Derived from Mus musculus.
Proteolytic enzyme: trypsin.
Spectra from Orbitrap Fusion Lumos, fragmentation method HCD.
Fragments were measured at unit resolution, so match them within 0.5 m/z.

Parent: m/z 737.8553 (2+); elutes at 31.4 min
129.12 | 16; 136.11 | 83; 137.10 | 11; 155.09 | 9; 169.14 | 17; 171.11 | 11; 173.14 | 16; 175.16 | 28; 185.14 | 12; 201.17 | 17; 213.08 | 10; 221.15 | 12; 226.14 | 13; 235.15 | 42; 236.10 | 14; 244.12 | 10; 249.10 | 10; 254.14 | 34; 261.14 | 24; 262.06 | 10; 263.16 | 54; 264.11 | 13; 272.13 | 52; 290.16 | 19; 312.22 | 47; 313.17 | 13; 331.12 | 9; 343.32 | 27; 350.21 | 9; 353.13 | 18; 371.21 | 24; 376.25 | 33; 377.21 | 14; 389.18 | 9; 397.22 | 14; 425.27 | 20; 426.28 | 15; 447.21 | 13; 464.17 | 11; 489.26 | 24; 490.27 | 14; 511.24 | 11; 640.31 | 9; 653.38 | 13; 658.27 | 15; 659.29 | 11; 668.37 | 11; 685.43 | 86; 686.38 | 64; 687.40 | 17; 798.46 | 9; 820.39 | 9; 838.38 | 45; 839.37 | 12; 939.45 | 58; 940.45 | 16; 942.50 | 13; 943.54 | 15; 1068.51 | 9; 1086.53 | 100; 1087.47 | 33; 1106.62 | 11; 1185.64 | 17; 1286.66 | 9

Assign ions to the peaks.
1086.53 -> y9, 939.45 -> y8, 272.13 -> b3-H2O, 838.38 -> y7, 1087.47 -> y9 iso1, 175.16 -> y1, 371.21 -> b4-H2O, 290.16 -> y2 or b3, 1185.64 -> y10, 940.45 -> y8 iso1, 653.38 -> y5, 839.37 -> y7 iso1, 171.11 -> b2-H2O, 389.18 -> b4, 1286.66 -> y11, 1068.51 -> y9-H2O, 820.39 -> y7-H2O

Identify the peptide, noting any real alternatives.
1. STTVFTGQCFIDR | 99%